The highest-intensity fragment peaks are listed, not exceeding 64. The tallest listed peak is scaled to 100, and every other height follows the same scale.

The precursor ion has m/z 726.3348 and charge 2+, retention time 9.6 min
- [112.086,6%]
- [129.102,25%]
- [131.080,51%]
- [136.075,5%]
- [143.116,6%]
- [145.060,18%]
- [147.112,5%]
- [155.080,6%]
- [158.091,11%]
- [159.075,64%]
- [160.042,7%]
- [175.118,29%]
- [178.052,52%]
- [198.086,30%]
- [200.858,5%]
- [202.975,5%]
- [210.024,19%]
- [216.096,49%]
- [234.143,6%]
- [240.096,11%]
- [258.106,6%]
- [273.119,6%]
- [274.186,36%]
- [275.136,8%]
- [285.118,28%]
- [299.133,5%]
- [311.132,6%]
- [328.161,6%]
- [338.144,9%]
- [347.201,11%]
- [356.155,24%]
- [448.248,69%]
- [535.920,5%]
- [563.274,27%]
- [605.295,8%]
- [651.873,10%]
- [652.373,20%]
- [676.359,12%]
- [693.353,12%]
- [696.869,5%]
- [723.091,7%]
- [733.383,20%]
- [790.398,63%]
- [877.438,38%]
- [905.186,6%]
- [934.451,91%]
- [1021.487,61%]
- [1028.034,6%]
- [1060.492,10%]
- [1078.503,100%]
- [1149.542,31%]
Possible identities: {"SAGSAGSGSGGIDTATR": "near certain"}
Molecular formula: C55H94N20O26 | Monoisotopic mass: 1450.6648 Da | Matched intensity: 73% | Cleavages seen: 14 of 16 | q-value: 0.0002 | Protein's organism: Streptomyces coelicolor | Neutral mass: 1450.655 Da | Stretches of unproven order: S1-A2, A15-T16
Peak labels:
- [112.086,6%] <immonium R-NH3>
- [129.102,25%] <unassigned>
- [131.080,51%] <a2>
- [136.075,5%] <unassigned>
- [143.116,6%] <unassigned>
- [145.060,18%] <int GS>
- [147.112,5%] <unassigned>
- [155.080,6%] <unassigned>
- [158.091,11%] <y1-NH3>
- [159.075,64%] <b2>
- [160.042,7%] <unassigned>
- [175.118,29%] <y1>
- [178.052,52%] <unassigned>
- [198.086,30%] <b3-H2O>
- [200.858,5%] <unassigned>
- [202.975,5%] <unassigned>
- [210.024,19%] <unassigned>
- [216.096,49%] <b3>
- [234.143,6%] <unassigned>
- [240.096,11%] <unassigned>
- [258.106,6%] <unassigned>
- [273.119,6%] <int GSAG>
- [274.186,36%] <unassigned>
- [275.136,8%] <unassigned>
- [285.118,28%] <b4-H2O>
- [299.133,5%] <unassigned>
- [311.132,6%] <unassigned>
- [328.161,6%] <unassigned>
- [338.144,9%] <unassigned>
- [347.201,11%] <y3>
- [356.155,24%] <b5-H2O>
- [448.248,69%] <y4>
- [535.920,5%] <unassigned>
- [563.274,27%] <y5>
- [605.295,8%] <unassigned>
- [651.873,10%] <unassigned>
- [652.373,20%] <unassigned>
- [676.359,12%] <y6>
- [693.353,12%] <unassigned>
- [696.869,5%] <unassigned>
- [723.091,7%] <unassigned>
- [733.383,20%] <y7>
- [790.398,63%] <y8>
- [877.438,38%] <y9>
- [905.186,6%] <unassigned>
- [934.451,91%] <y10>
- [1021.487,61%] <y11>
- [1028.034,6%] <unassigned>
- [1060.492,10%] <y12-H2O>
- [1078.503,100%] <y12>
- [1149.542,31%] <y13>

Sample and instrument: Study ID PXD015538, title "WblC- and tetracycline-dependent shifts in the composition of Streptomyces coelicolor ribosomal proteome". Organism(s): Streptomyces coelicolor A3(2). Experimental condition: strain: A3(2); material: 70S ribosome fraction; genotype: wild type; treatment: untreated. Digestion of the proteins employed trypsin. Instrument = Q Exactive; fragmentation = HCD.